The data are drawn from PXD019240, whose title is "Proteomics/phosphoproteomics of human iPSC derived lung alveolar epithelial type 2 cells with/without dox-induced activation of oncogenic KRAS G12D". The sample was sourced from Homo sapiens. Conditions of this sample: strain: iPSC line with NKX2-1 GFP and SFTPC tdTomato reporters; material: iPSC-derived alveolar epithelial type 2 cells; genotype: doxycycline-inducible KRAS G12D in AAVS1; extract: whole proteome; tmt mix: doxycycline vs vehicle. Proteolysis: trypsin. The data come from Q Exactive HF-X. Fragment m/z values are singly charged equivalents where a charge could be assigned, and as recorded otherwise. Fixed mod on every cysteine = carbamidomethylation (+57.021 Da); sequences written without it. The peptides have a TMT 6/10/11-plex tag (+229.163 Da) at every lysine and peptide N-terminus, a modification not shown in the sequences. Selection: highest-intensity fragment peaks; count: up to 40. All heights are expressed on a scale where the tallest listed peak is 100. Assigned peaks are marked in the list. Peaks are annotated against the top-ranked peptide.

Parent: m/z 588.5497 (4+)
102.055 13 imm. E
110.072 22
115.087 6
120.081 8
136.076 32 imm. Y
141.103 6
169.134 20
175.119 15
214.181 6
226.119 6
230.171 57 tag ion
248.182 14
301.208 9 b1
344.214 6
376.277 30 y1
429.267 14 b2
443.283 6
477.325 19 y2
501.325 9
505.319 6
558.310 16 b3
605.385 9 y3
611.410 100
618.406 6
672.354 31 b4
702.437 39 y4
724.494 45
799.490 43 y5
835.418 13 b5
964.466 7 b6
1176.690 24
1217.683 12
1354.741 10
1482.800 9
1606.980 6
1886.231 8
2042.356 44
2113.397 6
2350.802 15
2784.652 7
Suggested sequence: AQENYEGSEEVSPPQTK
Certainty: high, 99%
Close rivals: none in contention
Chemical formula: C95[13C]8H161N23[15N]2O37
Calculated monoisotopic mass: 2350.1694 Da
Bonds covered: 11 of 16
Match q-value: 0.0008
Source protein: Ubiquitin carboxyl-terminal hydrolase 9X (USP9X, Q93008)
Protein positions: 2536-2552
Organism: Homo sapiens
Order taken from the database: G7-S12